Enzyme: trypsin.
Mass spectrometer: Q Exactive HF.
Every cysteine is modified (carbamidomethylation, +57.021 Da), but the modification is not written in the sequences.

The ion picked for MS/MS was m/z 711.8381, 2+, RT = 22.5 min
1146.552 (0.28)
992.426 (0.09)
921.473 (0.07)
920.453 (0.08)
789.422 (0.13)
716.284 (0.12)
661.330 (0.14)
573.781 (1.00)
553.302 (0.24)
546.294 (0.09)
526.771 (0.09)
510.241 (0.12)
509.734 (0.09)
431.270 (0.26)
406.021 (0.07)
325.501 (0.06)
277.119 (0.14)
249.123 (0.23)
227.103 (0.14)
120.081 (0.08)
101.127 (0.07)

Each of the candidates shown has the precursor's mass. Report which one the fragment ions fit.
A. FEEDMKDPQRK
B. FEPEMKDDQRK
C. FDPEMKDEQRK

B

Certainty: high
Explained peaks: y3 (431.270) | y4 (546.294) | y5 (661.330) | y6 (789.422) | y7 (920.453) | y9 (1146.552) | y9^2+ (573.781) | b2 (277.119) | a2 (249.123) | EP internal (227.103) | immonium F (120.081)